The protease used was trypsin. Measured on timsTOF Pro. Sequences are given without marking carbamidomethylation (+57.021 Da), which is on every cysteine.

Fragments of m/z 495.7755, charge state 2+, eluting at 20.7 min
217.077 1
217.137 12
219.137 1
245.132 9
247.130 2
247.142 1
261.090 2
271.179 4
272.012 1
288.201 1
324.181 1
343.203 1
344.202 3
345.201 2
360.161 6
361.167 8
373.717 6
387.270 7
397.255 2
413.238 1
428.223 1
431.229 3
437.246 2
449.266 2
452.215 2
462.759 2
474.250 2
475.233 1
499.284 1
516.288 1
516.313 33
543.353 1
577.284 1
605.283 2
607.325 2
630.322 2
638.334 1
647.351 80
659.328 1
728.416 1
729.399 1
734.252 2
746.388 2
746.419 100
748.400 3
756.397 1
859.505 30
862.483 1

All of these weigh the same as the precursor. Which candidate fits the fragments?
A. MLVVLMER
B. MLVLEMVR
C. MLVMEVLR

C, peptide MLVMEVLR.

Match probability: 0.99
Peak assignments: [(288.20, "y2+"), (387.27, "y3+"), (516.31, "y4+"), (647.35, "y5+"), (324.18, "y5++"), (746.42, "y6+"), (373.72, "y6++"), (859.51, "y7+"), (245.13, "b2+"), (344.20, "b3+"), (475.23, "b4+"), (271.18, "y2-NH3+"), (499.28, "y4-NH3+"), (630.32, "y5-NH3+"), (728.42, "y6-H2O+"), (729.40, "y6-NH3+"), (217.14, "a2+"), (261.09, "ME internal"), (360.16, "VME internal")]